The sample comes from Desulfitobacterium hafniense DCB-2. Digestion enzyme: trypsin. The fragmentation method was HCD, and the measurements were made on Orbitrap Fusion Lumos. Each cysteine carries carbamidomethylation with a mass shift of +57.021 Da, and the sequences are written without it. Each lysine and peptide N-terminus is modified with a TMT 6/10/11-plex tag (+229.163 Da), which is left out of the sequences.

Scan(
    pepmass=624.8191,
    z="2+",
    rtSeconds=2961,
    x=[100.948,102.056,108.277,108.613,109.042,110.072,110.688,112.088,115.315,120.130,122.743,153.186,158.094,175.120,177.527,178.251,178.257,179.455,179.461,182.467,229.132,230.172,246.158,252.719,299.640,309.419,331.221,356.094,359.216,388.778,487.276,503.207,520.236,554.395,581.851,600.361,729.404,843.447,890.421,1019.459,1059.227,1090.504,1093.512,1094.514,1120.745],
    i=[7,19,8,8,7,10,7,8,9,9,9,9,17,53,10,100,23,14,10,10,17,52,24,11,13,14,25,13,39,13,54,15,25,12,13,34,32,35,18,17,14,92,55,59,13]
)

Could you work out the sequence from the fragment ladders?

Neutral mass 1247.624 Da (precursor m/z 624.8191, 2+).

We read the y series from the C-terminus, starting from water plus a proton (19.018):
y1 175.120: +156.102 = R
y2 246.158: +71.038 = A
y4 520.236: +274.078 = a gap that could be C(+57.02) + N
y? 890.421: +370.185 = residues not identified by this step
Interval from the last y ion to the full peptide (MH+): 358.21 = E with the terminal +229.16

b ions: N-terminus first, starting mass one proton (1.007):
b1 359.216: +358.209 = E with the terminal +229.16
b2 487.276: +128.060 = Q
b3 600.361: +113.085 = L/I
b4 729.404: +129.043 = E
b5 843.447: +114.043 = N
Delta mass, final b ion to full peptide (MH+ minus water): 387.17 = residues not identified by this step

Across the two ladders, b 843.447 to the complement of y 246.158: 160.03 = C(+57.02)

EQIENCAR matches; calculated mass 1247.613 Da. Caveat: nothing in these steps tells L from I.

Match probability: 0.99
Interpreted peaks: b2 at 487.276; y1 at 175.120; cleaved tag at 230.172; b1 at 359.216; b5 at 843.447; b3 at 600.361; b4 at 729.404; y4 at 520.236; a1 at 331.221; y2 at 246.158; imm(E) at 102.056; y7 at 890.421; y1-17 at 158.094; y2-17 at 229.132; y4-17 at 503.207; imm(R-17) at 112.088